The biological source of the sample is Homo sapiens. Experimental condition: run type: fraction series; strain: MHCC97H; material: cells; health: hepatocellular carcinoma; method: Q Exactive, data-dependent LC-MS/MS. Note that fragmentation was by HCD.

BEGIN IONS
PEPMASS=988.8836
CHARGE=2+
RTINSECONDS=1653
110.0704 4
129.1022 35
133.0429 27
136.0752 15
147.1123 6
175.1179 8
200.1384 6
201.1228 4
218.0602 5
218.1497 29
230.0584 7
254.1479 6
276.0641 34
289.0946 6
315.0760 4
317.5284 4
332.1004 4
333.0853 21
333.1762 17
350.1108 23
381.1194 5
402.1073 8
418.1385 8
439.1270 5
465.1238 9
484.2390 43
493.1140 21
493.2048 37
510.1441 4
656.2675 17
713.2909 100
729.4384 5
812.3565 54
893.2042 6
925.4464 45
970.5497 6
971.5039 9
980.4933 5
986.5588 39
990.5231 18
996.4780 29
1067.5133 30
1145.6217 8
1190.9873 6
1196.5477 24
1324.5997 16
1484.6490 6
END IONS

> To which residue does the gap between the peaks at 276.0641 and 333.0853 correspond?
Between the peaks lies a gap of 57.0212, matching glycine (G), for which the residue mass is 57.0215.

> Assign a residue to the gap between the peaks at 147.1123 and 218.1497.
Delta = 71.0374; match: alanine (A) (residue mass 71.0371).

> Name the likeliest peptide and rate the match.
C[Carbamidomethyl]DGC[Carbamidomethyl]C[Carbamidomethyl]QEAAIVGYC[Carbamidomethyl]DAK
Certainty: 0.99

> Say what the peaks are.
147.1123 -> y1 | 218.1497 -> y2 | 333.1762 -> y3 | 493.2048 -> y4 | 656.2675 -> y5 | 713.2909 -> y6 | 812.3565 -> y7 | 925.4464 -> y8 | 996.4780 -> y9 | 1067.5133 -> y10 | 1196.5477 -> y11 | 1484.6490 -> y13 | 276.0641 -> b2 | 333.0853 -> b3 | 493.1140 -> b4 | 129.1022 -> y1-H2O | 200.1384 -> y2-H2O | 201.1228 -> y2-NH3 | 315.0760 -> b3-H2O | 133.0429 -> a1 | 465.1238 -> a4 | 218.0602 -> GC[Carbamidomethyl] internal | 289.0946 -> C[Carbamidomethyl]Q internal | 381.1194 -> GYC[Carbamidomethyl] internal | 418.1385 -> C[Carbamidomethyl]QE internal | 439.1270 -> YC[Carbamidomethyl]D internal | 136.0752 -> imm. Y

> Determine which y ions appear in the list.
y1, y2, y3, y4, y5, y6, y7, y8, y9, y10, y11 and y13.

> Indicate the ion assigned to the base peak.
m/z 713.2909 represents y6, namely the last 6 residues (GYCDAK), charge 1+.

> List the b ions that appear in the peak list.
b2, b3 and b4.